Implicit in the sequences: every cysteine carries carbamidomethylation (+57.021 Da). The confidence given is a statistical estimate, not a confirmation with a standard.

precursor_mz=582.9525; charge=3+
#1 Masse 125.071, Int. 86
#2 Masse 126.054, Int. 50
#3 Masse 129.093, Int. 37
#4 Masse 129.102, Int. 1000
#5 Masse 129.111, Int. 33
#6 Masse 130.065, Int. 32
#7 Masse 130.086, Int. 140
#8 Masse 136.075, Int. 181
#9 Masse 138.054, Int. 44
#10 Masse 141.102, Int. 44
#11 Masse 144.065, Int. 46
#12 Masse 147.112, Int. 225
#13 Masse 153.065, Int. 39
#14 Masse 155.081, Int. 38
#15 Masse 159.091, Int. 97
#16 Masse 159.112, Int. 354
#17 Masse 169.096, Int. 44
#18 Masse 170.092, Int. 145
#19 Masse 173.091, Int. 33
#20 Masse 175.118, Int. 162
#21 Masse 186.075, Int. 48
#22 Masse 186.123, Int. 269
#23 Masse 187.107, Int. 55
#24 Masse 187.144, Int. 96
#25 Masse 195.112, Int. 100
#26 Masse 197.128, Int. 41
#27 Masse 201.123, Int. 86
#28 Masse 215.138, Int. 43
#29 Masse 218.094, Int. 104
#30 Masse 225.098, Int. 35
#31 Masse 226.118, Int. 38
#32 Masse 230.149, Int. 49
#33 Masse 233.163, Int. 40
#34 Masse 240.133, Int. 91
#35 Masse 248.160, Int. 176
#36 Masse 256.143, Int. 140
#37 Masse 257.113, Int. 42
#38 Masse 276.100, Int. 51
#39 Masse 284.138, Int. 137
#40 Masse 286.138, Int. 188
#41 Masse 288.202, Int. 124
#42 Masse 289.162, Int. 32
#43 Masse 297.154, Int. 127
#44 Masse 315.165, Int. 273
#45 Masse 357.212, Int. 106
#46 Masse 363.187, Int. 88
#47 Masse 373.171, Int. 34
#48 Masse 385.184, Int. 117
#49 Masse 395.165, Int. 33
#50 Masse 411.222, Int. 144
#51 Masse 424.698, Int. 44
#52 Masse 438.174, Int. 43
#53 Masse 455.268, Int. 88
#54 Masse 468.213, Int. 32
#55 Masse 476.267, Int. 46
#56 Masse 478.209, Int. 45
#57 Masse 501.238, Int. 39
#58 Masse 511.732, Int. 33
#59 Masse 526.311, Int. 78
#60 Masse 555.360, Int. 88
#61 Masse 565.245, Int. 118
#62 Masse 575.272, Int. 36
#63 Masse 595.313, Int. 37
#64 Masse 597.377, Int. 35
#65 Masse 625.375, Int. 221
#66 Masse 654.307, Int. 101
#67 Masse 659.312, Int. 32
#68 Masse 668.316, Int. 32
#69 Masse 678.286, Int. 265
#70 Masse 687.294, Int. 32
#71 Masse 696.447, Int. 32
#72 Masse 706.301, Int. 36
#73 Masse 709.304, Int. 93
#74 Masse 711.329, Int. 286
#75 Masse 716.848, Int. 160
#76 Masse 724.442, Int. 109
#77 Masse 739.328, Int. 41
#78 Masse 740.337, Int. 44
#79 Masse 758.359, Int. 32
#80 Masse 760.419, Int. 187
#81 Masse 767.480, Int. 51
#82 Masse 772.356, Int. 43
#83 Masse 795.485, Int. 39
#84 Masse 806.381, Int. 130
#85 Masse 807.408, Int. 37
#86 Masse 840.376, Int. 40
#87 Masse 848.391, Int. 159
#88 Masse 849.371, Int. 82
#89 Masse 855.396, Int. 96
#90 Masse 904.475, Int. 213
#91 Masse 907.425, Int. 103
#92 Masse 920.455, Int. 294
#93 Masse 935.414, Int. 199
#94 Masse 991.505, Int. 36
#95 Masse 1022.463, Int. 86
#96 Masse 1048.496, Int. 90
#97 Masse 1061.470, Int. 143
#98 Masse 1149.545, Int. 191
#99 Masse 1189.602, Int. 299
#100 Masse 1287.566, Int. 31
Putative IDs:
  GKEPWTLSHGGADYTK, 99%
Mods: none
Chemical formula: C78H115N21O25
Calculated mass: 1745.8373 Da
Precursor mass error: -0.9 ppm
Matched intensity: 40%
Bond coverage: 12 of 15
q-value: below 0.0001
Neutral mass: 1745.836 Da
Interpreted peaks:
129.102	y1-H2O+
130.086	y1-NH3+
136.075	Y immonium
147.112	y1+
159.091	W immonium
169.096	b2-NH3+
186.123	b2+
230.149	y2-H2O+
248.160	y2+
297.154	b3-H2O+
315.165	b3+
385.184	int PWT
411.222	y3+
424.698	y8++
468.213	y9++
575.272	y11++
654.307	y6+
659.312	y12-H2O++
668.316	y12++
711.329	y7+
716.848	y13++
772.356	y14-H2O++
848.391	y8+
935.414	y9+
1048.496	y10+
1149.545	y11+

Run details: Origin (species): Mytilus edulis. Proteolysis was carried out with trypsin. The spectra were recorded on Q Exactive.